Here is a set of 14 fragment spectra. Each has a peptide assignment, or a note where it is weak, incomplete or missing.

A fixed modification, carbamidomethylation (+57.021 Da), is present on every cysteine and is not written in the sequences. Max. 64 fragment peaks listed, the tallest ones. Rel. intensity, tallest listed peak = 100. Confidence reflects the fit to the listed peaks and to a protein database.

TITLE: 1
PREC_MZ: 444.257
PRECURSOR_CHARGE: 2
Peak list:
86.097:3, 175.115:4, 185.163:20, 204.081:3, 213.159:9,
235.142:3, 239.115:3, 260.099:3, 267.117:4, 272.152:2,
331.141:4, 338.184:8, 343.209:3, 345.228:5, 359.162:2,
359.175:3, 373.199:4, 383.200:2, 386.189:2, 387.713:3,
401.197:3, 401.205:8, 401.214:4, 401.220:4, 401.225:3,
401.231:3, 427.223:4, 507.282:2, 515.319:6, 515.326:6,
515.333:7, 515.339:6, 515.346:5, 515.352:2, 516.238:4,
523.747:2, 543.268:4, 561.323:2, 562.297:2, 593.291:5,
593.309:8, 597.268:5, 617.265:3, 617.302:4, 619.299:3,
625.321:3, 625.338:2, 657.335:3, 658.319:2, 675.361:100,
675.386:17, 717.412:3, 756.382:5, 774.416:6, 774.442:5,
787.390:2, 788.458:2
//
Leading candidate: LVCAVAVR - weak, 45%
Identified fragments: 86.097 is immonium L/I | 175.115 is y1 | 185.163 is a2 | 213.159 is b2 | 331.141 is int VCA | 338.184 is y6++ | 345.228 is y3 | 387.713 is y7++ | 515.333 is y5 | 675.361 is y6 | 774.442 is y7

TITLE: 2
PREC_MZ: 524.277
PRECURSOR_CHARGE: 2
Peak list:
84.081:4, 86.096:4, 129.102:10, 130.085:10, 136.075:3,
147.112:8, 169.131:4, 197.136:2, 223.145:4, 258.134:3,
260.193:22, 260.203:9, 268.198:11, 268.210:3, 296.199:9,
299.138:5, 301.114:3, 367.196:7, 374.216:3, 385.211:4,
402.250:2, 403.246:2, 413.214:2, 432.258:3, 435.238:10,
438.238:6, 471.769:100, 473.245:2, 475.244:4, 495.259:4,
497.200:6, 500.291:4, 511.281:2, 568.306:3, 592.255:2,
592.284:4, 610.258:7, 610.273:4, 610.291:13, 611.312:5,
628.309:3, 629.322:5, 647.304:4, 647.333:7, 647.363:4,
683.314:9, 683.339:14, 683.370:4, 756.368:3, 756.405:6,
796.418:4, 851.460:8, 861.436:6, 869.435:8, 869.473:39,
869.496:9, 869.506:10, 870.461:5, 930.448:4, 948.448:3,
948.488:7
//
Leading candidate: no reliable match

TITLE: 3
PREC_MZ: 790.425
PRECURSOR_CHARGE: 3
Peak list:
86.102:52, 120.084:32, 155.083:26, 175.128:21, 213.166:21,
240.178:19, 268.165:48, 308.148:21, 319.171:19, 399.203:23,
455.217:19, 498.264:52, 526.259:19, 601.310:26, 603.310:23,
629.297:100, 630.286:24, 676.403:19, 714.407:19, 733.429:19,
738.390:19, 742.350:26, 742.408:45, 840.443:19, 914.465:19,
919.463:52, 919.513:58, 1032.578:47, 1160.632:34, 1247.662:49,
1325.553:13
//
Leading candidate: no confident match

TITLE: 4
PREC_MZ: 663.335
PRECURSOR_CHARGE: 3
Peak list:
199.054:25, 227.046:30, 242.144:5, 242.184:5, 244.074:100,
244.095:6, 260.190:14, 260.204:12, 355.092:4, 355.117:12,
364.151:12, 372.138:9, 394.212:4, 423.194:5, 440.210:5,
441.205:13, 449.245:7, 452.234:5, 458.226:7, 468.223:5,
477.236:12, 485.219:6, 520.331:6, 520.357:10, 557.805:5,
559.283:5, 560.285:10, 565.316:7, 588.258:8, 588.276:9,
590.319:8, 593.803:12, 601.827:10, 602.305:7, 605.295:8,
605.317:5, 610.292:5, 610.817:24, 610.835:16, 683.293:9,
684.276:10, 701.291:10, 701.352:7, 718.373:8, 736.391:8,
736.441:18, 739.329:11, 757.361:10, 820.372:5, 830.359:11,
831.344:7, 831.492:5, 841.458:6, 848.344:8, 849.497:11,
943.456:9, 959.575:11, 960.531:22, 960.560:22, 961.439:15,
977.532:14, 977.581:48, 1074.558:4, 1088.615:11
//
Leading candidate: no peptide assigned

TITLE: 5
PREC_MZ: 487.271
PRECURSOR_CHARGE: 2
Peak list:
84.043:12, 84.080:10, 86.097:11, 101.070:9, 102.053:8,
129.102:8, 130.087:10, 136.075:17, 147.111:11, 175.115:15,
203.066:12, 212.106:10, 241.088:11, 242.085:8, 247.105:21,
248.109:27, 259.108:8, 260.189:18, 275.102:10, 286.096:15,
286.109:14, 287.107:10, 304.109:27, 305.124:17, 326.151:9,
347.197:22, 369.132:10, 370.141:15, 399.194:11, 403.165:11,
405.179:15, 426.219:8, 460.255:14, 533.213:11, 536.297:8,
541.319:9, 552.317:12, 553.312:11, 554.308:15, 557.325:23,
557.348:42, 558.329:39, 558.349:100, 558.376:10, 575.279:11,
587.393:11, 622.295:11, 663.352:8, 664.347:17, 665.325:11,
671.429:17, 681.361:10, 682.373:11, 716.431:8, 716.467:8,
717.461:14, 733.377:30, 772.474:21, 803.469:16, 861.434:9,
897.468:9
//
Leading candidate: SDTLPLATR - weak, 55%
Identified fragments: 86.097 is immonium L/I | 203.066 is b2 | 286.109 is b3-H2O | 304.109 is b3 | 347.197 is y3 | 399.194 is b4-H2O | 557.348 is y5

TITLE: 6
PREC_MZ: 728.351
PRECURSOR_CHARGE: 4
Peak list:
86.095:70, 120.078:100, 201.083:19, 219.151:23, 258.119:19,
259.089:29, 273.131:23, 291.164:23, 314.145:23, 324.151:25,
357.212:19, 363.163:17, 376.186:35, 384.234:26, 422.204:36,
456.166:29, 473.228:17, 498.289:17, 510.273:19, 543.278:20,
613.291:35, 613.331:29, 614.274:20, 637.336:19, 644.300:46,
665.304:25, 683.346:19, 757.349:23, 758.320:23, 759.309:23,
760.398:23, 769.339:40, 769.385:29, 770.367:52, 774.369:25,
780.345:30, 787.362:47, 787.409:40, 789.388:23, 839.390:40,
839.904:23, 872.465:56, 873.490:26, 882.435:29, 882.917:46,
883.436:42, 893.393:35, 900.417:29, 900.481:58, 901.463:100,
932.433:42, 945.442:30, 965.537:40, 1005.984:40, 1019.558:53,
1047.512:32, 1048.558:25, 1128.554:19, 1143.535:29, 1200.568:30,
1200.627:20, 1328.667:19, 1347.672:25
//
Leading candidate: none found

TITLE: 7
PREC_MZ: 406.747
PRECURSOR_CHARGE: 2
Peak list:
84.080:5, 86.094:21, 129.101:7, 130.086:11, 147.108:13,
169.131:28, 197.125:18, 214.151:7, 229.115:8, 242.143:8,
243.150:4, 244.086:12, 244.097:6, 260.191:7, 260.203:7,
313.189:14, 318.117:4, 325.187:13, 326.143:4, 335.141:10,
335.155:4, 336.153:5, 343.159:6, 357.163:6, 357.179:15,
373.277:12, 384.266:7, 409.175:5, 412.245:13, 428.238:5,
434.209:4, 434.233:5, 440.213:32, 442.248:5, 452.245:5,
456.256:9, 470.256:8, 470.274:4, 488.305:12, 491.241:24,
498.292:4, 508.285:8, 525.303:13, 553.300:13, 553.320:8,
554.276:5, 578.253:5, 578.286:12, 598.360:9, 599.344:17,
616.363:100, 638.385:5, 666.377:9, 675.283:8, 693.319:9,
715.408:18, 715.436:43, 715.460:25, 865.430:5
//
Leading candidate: PVQDLIK - strong, 90%
Elemental formula: C37H65N9O11; Monoisotopic mass: 811.4804 Da
Identified fragments: 84.080 is immonium K-NH3 | 86.094 is immonium L/I | 129.101 is y1-H2O | 130.086 is y1-NH3 | 169.131 is a2 | 197.125 is b2 | 229.115 is int DL | 260.191 is y2 | 325.187 is b3 | 343.159 is int VQD | 373.277 is y3 | 440.213 is b4 | 470.256 is int QDLI | 488.305 is y4 | 525.303 is a5 | 553.300 is b5 | 598.360 is y5-H2O | 599.344 is y5-NH3 | 616.363 is y5 | 638.385 is a6 | 666.377 is b6 | 715.436 is y6

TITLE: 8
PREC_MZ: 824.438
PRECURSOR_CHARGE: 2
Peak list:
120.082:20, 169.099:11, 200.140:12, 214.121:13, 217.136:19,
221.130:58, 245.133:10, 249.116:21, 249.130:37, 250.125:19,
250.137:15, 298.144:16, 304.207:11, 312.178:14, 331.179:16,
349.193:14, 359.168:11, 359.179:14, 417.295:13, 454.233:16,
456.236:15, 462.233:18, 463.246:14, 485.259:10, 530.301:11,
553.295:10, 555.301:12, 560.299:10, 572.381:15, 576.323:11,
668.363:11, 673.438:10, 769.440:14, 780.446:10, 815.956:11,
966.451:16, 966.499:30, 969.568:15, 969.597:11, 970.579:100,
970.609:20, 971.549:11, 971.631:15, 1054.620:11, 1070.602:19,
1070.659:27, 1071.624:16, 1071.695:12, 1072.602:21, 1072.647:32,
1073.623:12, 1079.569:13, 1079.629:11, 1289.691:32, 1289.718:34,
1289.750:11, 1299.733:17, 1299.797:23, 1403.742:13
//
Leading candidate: no confident match

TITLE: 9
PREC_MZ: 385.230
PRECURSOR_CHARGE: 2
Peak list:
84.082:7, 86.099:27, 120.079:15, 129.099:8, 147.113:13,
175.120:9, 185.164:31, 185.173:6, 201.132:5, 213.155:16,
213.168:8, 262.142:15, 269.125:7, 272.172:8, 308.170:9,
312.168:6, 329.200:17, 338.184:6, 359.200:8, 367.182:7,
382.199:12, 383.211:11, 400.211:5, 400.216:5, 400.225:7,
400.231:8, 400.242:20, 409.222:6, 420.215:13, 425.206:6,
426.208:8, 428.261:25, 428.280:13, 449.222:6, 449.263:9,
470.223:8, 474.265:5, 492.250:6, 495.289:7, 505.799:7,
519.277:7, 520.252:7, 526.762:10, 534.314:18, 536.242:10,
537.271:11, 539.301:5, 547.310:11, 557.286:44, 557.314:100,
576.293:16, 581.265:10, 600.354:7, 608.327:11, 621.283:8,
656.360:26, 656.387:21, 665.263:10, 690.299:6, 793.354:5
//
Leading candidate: IVEVGPR - moderate, 80%
Identified fragments: 86.099 is immonium L/I | 175.120 is y1 | 185.164 is a2 | 272.172 is y2 | 312.168 is y3-NH3 | 428.261 is y4 | 539.301 is y5-H2O | 557.314 is y5 | 656.360 is y6

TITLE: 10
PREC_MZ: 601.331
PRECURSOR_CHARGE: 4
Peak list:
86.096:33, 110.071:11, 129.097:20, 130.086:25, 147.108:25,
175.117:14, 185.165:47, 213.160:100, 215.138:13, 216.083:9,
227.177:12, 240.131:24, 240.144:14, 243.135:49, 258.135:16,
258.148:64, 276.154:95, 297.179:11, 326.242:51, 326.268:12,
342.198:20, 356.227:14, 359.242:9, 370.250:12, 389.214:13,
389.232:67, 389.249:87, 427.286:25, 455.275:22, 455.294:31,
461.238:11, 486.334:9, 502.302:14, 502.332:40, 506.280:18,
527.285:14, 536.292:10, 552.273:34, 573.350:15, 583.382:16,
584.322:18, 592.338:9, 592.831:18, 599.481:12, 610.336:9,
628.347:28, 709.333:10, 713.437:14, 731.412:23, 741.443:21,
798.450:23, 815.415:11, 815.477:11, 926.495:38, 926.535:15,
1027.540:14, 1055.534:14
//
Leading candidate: not identified

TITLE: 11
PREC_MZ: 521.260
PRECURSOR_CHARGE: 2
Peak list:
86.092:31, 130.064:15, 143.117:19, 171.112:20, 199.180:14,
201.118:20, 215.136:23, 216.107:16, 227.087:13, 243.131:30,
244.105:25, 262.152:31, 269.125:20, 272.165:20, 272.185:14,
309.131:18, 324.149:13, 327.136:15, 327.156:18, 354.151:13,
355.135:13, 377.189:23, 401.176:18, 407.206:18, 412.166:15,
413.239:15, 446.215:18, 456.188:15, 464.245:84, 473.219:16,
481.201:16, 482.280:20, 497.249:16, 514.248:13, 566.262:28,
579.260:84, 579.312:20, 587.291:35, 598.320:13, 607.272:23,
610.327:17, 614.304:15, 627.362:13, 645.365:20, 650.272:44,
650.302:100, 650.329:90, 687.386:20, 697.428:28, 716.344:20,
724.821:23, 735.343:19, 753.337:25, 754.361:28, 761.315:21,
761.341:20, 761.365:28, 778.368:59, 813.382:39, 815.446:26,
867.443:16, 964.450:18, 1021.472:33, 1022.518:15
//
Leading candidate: unknown

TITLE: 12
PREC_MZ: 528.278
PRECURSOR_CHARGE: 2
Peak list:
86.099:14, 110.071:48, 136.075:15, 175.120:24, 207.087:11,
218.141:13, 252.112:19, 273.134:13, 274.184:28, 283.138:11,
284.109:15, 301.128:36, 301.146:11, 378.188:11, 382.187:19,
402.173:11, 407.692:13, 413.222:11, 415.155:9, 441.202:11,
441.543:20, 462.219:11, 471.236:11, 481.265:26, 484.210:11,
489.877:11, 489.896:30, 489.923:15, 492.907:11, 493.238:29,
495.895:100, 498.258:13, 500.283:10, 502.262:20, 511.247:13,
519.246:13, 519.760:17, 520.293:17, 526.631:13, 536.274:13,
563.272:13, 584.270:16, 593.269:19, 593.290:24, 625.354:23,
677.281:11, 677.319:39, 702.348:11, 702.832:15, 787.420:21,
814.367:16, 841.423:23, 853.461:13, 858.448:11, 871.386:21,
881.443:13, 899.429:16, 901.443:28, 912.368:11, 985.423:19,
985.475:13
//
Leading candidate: unknown

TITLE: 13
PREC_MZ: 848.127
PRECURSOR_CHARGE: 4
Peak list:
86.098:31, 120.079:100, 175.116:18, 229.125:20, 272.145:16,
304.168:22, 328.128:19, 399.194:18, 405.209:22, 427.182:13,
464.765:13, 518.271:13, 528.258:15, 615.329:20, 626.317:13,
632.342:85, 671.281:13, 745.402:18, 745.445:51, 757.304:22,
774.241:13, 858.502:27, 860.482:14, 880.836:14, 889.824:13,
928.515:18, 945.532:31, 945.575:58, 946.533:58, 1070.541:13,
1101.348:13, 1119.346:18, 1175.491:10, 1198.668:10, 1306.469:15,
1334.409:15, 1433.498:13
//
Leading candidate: no peptide assigned

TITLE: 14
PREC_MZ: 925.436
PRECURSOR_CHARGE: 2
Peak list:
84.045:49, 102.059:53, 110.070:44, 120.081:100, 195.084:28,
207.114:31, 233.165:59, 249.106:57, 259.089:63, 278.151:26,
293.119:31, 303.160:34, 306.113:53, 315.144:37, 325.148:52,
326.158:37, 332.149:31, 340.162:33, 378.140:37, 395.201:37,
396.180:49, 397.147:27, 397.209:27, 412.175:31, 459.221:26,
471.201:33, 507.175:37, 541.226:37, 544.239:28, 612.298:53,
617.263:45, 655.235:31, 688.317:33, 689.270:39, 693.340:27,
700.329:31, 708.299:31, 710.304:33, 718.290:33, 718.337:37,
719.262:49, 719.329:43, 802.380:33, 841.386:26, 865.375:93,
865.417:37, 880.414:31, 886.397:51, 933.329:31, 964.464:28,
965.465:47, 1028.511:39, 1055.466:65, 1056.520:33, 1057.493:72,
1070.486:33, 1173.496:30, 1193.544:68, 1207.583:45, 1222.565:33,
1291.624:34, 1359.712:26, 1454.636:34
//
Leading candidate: EEATKEDAEDIVEIMK - weak, 40%
Identified fragments: 84.045 is immonium E-H2O | 259.089 is b2 | 278.151 is y2 | 688.317 is b6 | 1291.624 is y11

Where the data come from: The sample is from Homo sapiens. Enzyme used for proteolysis: trypsin. Tandem mass spectra were obtained on TripleTOF 5600.